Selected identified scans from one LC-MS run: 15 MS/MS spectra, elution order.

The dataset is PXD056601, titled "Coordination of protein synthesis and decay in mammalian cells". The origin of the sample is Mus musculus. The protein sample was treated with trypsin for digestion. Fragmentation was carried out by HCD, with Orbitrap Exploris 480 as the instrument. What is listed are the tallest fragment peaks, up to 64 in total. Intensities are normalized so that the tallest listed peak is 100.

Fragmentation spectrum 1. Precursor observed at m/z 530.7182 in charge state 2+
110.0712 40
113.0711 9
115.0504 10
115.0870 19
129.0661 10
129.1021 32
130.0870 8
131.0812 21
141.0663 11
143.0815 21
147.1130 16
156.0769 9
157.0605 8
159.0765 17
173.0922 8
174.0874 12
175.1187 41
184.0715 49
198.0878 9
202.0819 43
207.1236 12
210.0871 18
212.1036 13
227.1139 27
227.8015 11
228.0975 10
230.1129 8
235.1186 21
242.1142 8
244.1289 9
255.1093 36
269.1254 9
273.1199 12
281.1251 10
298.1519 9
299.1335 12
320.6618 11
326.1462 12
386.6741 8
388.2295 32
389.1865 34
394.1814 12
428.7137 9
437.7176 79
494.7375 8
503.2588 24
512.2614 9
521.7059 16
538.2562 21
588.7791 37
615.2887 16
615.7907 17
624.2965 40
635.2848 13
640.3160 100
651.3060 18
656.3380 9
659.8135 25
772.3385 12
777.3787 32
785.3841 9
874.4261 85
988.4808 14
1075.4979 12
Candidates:
1) QC[Carbamidomethyl]HEMAER (fairly confident, 90%)
Ion assignments: 175.1187 is y1, 635.2848 is y5, 772.3385 is y6, 386.6741 is y6++, 521.7059 is precursor-H2O++, 110.0712 is Imm-H
Likely co-fragmented peptide: GGSAAATSNPHHDNVR [z=3] - 115.0504 is b2, 202.0819 is b3, 273.1199 is b4, 388.2295 is y3, 503.2588 is y4, 640.3160 is y5, 777.3787 is y6, 874.4261 is y7, 1075.4979 is y9

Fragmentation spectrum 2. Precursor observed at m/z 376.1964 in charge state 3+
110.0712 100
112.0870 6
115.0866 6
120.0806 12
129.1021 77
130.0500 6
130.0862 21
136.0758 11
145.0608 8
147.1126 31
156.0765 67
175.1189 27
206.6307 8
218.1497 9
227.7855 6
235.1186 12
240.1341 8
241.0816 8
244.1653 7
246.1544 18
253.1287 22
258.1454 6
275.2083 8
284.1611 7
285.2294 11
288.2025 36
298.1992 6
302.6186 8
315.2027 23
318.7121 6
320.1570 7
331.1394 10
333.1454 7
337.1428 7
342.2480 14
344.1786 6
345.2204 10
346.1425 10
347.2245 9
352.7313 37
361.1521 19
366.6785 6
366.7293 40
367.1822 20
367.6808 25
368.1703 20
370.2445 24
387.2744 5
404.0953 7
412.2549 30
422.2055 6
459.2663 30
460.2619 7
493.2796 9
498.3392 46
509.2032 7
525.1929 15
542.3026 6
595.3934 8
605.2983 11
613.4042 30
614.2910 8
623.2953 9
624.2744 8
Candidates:
1) EKAQEEPPAK (fairly confident, 90%)
Ion assignments: 147.1126 is y1, 218.1497 is y2, 315.2027 is y3, 412.2549 is y4, 206.6307 is y4++, 258.1454 is b2, 129.1021 is y1-H2O, 130.0862 is y1-NH3, 240.1341 is b2-H2O

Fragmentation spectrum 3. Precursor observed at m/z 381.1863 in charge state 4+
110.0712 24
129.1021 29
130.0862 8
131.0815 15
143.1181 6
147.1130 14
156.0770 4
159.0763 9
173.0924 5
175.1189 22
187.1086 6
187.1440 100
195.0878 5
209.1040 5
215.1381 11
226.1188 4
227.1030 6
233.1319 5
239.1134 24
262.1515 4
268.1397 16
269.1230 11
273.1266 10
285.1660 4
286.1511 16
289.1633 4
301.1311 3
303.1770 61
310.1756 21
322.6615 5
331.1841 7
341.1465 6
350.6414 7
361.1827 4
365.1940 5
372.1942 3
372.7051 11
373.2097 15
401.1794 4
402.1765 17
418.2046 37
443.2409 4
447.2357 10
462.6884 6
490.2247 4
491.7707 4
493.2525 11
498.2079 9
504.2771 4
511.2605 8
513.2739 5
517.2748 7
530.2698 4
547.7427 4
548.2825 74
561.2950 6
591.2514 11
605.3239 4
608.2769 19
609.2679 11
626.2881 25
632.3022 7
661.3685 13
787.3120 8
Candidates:
1) LKDAVAHC[Carbamidomethyl]HEADR (fairly confident, 90%)
Ion assignments: 175.1189 is y1, 361.1827 is y3, 490.2247 is y4, 787.3120 is y6, 462.6884 is y7++, 498.2079 is y8++, 547.7427 is y9++, 609.2679 is y5-H2O, 608.2769 is b11-NH3++, 110.0712 is Imm-H

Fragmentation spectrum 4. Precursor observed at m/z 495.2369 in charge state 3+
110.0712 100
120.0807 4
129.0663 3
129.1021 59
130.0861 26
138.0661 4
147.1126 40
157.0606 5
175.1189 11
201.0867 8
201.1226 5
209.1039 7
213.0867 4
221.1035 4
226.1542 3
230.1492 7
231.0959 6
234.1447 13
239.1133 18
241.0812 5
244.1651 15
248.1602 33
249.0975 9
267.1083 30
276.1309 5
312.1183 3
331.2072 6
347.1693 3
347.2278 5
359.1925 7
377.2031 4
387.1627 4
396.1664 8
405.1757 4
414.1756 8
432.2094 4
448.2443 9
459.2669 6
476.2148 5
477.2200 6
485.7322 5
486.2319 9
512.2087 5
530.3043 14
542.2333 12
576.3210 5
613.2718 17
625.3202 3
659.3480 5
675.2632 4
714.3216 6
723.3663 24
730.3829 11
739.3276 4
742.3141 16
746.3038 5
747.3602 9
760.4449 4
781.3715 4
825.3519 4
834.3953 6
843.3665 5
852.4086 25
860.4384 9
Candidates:
1) KETEGTVTC[Carbamidomethyl]TETK (fairly confident, 90%)
Ion assignments: 147.1126 is y1, 248.1602 is y2, 377.2031 is y3, 739.3276 is y6, 359.1925 is b3, 129.1021 is y1-H2O, 130.0861 is y1-NH3, 230.1492 is a2

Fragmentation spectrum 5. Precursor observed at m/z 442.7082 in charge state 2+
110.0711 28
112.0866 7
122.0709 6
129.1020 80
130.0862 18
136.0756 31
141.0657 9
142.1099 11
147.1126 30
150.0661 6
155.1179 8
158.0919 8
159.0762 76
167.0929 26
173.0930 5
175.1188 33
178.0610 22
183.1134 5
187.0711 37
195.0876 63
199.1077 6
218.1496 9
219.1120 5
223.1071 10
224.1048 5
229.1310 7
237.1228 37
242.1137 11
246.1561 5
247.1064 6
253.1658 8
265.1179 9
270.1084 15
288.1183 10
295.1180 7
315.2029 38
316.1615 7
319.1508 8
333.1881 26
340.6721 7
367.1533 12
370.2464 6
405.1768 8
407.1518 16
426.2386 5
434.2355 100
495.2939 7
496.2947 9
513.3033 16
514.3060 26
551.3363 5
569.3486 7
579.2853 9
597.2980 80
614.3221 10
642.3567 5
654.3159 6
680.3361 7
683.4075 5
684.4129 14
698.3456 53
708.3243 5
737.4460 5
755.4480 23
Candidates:
1) DATYTSAR (confident, 99%)
Ion assignments: 175.1188 is y1, 246.1561 is y2, 333.1881 is y3, 434.2355 is y4, 597.2980 is y5, 698.3456 is y6, 187.0711 is b2, 288.1183 is b3, 158.0919 is y1-NH3, 229.1310 is y2-NH3, 316.1615 is y3-NH3, 579.2853 is y5-H2O, 680.3361 is y6-H2O, 340.6721 is y6-H2O++, 270.1084 is b3-H2O, 159.0762 is a2, 173.0930 is internal AT, 237.1228 is internal TY-CO, 247.1064 is internal TY-H2O, 265.1179 is internal TY, 112.0866 is Imm-R-NH3, 136.0756 is Imm-Y
Likely co-fragmented peptide: KAAVPTPAK [z=2] - 147.1126 is y1, 218.1496 is y2, 315.2029 is y3, 370.2464 is b4, 513.3033 is y5, 683.4075 is y7

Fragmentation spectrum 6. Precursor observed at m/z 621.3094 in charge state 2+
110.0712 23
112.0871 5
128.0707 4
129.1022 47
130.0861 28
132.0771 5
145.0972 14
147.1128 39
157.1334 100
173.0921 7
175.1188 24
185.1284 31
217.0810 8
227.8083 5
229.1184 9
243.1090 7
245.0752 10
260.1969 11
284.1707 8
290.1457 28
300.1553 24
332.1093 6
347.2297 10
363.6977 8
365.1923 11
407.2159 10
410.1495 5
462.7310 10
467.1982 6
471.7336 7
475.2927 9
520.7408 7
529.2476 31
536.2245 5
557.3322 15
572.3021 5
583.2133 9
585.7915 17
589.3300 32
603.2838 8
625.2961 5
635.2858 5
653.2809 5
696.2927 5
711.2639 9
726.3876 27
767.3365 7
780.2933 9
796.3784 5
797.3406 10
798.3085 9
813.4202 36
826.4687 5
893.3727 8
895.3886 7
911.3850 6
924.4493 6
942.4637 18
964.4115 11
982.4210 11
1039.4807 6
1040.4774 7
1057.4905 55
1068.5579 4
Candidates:
1) ALDESHNQSLK (confident, 99%)
Ion assignments: 147.1128 is y1, 260.1969 is y2, 347.2297 is y3, 589.3300 is y5, 726.3876 is y6, 363.6977 is y6++, 813.4202 is y7, 407.2159 is y7++, 942.4637 is y8, 471.7336 is y8++, 1057.4905 is y9, 529.2476 is y9++, 585.7915 is y10++, 185.1284 is b2, 300.1553 is b3, 767.3365 is b7, 895.3886 is b8, 982.4210 is b9, 129.1022 is y1-H2O, 130.0861 is y1-NH3, 572.3021 is y5-NH3, 924.4493 is y8-H2O, 462.7310 is y8-H2O++, 1039.4807 is y9-H2O, 520.7408 is y9-NH3++, 964.4115 is b9-H2O, 157.1334 is a2, 217.0810 is internal ES, 229.1184 is internal LD, 243.1090 is internal NQ, 245.0752 is internal DE, 332.1093 is internal DES, 467.1982 is internal SHNQ, 110.0712 is Imm-H, 1040.4774 is y9-H2O 13C

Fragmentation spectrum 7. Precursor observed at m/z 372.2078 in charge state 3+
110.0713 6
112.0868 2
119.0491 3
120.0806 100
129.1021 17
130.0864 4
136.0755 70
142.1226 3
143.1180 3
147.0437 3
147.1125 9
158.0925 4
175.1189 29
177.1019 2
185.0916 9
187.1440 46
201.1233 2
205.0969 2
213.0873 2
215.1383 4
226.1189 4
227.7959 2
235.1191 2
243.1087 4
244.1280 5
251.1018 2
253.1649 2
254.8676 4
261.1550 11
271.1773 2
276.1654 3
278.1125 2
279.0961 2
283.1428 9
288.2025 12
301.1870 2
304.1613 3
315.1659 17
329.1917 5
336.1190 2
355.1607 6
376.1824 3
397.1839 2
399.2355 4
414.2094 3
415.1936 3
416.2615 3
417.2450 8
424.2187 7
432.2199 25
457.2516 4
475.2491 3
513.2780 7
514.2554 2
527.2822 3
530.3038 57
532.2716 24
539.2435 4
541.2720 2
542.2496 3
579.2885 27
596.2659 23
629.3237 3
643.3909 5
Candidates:
1) KATPEIVDNK (fairly confident, 90%)
Ion assignments: 147.1125 is y1, 261.1550 is y2, 376.1824 is y3, 475.2491 is y4, 301.1870 is b3, 527.2822 is b5, 129.1021 is y1-H2O, 130.0864 is y1-NH3, 244.1280 is y2-NH3

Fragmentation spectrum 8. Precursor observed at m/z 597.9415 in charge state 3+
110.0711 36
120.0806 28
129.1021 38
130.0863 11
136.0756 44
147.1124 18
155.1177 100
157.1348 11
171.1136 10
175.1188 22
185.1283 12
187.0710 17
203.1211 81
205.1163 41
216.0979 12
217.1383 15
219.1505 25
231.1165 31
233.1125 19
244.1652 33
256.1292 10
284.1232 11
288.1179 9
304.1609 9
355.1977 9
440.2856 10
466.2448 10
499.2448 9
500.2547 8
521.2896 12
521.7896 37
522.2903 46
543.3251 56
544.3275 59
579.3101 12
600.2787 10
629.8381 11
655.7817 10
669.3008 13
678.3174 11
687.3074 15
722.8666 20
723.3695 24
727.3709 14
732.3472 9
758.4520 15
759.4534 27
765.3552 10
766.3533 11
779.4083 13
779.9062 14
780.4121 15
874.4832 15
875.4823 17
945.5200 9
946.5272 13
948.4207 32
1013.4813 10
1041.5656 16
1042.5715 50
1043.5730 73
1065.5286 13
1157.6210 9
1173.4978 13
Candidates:
1) LAEPAHC[Carbamidomethyl]FTSPDYQR (confident, 99%)
Ion assignments: 175.1188 is y1, 466.2448 is y3, 678.3174 is y5, 765.3552 is y6, 1013.4813 is y8, 1173.4978 is y9, 655.7817 is y10++, 185.1283 is b2, 157.1348 is a2, 110.0711 is Imm-H, 120.0806 is Imm-F, 136.0756 is Imm-Y

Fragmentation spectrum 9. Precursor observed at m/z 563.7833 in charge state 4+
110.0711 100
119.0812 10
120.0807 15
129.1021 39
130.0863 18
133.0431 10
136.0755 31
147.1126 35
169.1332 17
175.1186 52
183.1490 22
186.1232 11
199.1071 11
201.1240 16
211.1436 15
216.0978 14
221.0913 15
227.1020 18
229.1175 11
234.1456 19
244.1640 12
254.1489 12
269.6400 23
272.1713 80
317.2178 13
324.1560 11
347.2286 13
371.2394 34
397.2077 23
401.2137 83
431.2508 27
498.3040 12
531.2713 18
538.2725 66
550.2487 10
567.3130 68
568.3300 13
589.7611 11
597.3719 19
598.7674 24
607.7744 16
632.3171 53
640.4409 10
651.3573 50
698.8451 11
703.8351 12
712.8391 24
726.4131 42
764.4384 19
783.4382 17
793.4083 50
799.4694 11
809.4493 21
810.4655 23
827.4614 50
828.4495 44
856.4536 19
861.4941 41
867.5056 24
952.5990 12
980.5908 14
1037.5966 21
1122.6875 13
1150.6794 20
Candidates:
1) EAEHHC[Carbamidomethyl]LLHSPIPVTC[Carbamidomethyl]PVR (fairly confident, 90%)
Ion assignments: 175.1186 is y1, 371.2394 is y3, 186.1232 is y3++, 531.2713 is y4, 632.3171 is y5, 607.7744 is b10++, 712.8391 is b12++, 598.7674 is b10-H2O++, 703.8351 is b12-H2O++, 110.0711 is Imm-H, 133.0431 is Imm-C(cam)
Likely co-fragmented peptide: LREVVETPLLHPER [z=3] - 401.2137 is y3, 498.3040 is b4, 538.2725 is y4, 597.3719 is b5, 651.3573 is y5, 726.4131 is b6, 764.4384 is y6, 827.4614 is b7, 861.4941 is y7, 1037.5966 is b9, 1150.6794 is b10

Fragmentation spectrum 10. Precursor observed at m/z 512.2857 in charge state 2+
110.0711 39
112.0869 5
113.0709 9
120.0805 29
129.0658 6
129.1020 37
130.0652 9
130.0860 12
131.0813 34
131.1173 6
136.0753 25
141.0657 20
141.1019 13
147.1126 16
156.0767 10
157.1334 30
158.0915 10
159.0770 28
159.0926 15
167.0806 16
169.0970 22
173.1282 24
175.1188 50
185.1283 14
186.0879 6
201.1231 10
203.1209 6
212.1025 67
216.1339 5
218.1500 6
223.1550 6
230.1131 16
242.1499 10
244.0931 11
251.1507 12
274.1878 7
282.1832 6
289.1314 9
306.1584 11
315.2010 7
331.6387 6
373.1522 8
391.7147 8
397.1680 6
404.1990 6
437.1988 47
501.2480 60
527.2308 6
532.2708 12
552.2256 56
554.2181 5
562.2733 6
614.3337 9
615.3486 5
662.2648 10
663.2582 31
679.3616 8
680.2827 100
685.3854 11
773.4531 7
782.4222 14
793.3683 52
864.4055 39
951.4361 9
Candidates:
1) GAIPALPPC[Carbamidomethyl]K (fairly confident, 90%)
Ion assignments: 147.1126 is y1, 404.1990 is y3, 501.2480 is y4, 614.3337 is y5, 782.4222 is y7, 391.7147 is y7++, 129.0658 is b2, 242.1499 is b3, 129.1020 is y1-H2O, 130.0860 is y1-NH3, 289.1314 is y2-H2O
Likely co-fragmented peptide: ASALQDMMR [z=2] - 159.0770 is b2, 175.1188 is y1, 230.1131 is b3, 306.1584 is y2, 437.1988 is y3, 552.2256 is y4, 680.2827 is y5, 793.3683 is y6, 864.4055 is y7, 951.4361 is y8

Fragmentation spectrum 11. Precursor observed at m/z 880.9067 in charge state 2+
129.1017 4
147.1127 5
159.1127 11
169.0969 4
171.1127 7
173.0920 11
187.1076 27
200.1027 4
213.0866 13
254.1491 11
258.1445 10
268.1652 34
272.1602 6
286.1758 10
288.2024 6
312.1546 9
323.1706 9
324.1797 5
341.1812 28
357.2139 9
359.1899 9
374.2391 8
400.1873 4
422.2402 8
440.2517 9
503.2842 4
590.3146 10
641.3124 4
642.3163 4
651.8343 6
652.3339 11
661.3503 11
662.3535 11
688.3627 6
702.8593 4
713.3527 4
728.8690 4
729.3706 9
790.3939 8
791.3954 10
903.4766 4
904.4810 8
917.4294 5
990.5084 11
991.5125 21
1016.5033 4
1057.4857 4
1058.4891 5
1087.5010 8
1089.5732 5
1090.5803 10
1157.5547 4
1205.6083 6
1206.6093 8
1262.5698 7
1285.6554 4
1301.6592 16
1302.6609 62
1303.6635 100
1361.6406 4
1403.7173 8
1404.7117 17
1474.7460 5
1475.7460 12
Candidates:
1) EAAQVDMVNDGVEDLR (fairly confident, 90%)
Ion assignments: 288.2024 is y2, 688.3627 is y6, 917.4294 is y8, 1016.5033 is y9, 1262.5698 is y11, 1361.6406 is y12, 400.1873 is b4, 173.0920 is a2
Likely co-fragmented peptide: VSVATPDVSLEASEGAVK [z=2] - 147.1127 is y1, 187.1076 is b2, 286.1758 is b3, 357.2139 is b4, 374.2391 is y4, 503.2842 is y5, 590.3146 is y6, 661.3503 is y7, 790.3939 is y8, 903.4766 is y9, 990.5084 is y10, 1089.5732 is y11, 1301.6592 is y13

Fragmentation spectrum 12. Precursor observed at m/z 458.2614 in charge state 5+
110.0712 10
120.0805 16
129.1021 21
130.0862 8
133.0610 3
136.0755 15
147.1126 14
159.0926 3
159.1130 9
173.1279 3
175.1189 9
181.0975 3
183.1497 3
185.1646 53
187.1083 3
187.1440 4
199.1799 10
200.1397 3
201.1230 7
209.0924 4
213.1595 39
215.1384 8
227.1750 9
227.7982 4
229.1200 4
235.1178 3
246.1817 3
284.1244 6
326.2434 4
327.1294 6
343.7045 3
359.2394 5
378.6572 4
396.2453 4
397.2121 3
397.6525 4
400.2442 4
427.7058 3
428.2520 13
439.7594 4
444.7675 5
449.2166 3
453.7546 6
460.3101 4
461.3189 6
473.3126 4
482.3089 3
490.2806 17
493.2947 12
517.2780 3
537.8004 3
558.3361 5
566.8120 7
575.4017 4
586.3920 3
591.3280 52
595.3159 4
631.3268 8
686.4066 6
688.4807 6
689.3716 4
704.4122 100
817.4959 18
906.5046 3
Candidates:
1) VKLEGHELPADLPPHLIPPSK (fairly confident, 90%)
Ion assignments: 147.1126 is y1, 428.2520 is y4, 396.2453 is y7++, 444.7675 is y8++, 493.2947 is y9++, 397.2121 is b7++, 906.5046 is b8, 453.7546 is b8++, 537.8004 is b10++, 595.3159 is b11++, 129.1021 is y1-H2O, 130.0862 is y1-NH3, 110.0712 is Imm-H
Likely co-fragmented peptide: VLLTMIAR [z=2] - 175.1189 is y1, 213.1595 is b2, 326.2434 is b3, 359.2394 is y3, 490.2806 is y4, 591.3280 is y5, 704.4122 is y6, 817.4959 is y7

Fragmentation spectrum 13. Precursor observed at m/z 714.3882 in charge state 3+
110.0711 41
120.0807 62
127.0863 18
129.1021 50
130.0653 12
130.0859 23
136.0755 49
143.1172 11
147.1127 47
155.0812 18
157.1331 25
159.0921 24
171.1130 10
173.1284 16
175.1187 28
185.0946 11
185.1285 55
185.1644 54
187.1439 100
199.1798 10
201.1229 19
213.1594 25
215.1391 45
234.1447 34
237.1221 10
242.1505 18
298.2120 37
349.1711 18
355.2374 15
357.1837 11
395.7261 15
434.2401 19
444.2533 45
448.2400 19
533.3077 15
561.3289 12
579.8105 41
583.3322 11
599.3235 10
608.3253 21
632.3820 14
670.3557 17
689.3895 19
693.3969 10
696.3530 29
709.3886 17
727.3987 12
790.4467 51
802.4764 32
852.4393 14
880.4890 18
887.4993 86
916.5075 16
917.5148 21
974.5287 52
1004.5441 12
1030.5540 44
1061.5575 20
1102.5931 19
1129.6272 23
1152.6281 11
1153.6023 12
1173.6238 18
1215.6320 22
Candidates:
1) EIKNELLQAQSPPELYLR (fairly confident, 90%)
Ion assignments: 175.1187 is y1, 693.3969 is y5, 790.4467 is y6, 395.7261 is y6++, 887.4993 is y7, 444.2533 is y7++, 974.5287 is y8, 1102.5931 is y9, 1173.6238 is y10, 727.3987 is b6, 434.2401 is y3-NH3, 709.3886 is b6-H2O, 215.1391 is a2, 136.0755 is Imm-Y

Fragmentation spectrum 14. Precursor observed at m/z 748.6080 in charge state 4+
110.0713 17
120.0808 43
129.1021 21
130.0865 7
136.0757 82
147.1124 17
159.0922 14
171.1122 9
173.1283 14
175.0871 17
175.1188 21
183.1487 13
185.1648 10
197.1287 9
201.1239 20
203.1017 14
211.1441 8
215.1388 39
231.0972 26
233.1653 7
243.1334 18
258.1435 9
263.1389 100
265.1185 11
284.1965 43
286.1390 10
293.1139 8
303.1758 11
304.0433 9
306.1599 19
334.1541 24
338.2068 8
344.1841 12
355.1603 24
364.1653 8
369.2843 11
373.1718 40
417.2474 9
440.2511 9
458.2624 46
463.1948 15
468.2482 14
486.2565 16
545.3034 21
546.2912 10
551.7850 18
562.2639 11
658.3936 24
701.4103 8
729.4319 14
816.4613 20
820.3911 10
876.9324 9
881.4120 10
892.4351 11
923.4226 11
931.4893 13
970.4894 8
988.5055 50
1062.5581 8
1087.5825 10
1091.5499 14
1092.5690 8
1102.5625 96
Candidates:
1) FWEVISDEHGIDQAGGYVGDSALQLER (fairly confident, 90%)
Ion assignments: 175.1188 is y1, 417.2474 is y3, 545.3034 is y4, 658.3936 is y5, 729.4319 is y6, 816.4613 is y7, 931.4893 is y8, 988.5055 is y9, 1087.5825 is y10, 334.1541 is b2, 463.1948 is b3, 562.2639 is b4, 970.4894 is y9-H2O, 306.1599 is a2, 286.1390 is internal GID, 110.0713 is Imm-H, 120.0808 is Imm-F, 136.0757 is Imm-Y, 159.0922 is Imm-W

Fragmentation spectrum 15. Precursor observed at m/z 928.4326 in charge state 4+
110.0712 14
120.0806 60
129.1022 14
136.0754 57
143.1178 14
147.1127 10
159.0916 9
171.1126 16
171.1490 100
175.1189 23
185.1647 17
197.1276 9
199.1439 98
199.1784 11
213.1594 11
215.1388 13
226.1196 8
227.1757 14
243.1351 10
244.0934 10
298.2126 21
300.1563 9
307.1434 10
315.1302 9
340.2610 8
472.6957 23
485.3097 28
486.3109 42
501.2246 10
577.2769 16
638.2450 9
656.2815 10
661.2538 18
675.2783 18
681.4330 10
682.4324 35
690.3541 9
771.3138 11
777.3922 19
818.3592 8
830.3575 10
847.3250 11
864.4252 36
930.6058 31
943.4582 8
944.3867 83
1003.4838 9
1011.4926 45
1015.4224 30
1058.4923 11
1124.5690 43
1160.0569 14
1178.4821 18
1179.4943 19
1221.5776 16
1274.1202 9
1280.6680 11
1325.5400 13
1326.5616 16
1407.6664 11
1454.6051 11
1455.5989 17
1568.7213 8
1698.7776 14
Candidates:
1) VVVAENFDDIVNEEDKDVLIEFYAPWC[Carbamidomethyl]GHC[Carbamidomethyl]K (fairly confident, 90%)
Ion assignments: 147.1127 is y1, 307.1434 is y2, 501.2246 is y4, 661.2538 is y5, 847.3250 is y6, 944.3867 is y7, 472.6957 is y7++, 1015.4224 is y8, 1178.4821 is y9, 1454.6051 is y11, 199.1439 is b2, 298.2126 is b3, 129.1022 is y1-H2O, 171.1490 is a2, 143.1178 is internal VA-CO, 171.1126 is internal VA, 185.1647 is internal IV-CO, 199.1784 is internal LI-CO, 213.1594 is internal IV, 215.1388 is internal IE-CO, 227.1757 is internal LI, 243.1351 is internal IE, 244.0934 is internal EN, 300.1563 is internal VAE, 315.1302 is internal AEN, 638.2450 is internal PWC[Carbamidomethyl]GH, 110.0712 is Imm-H, 120.0806 is Imm-F, 136.0754 is Imm-Y, 159.0916 is Imm-W, 1179.4943 is y9 13C, 1455.5989 is y11 13C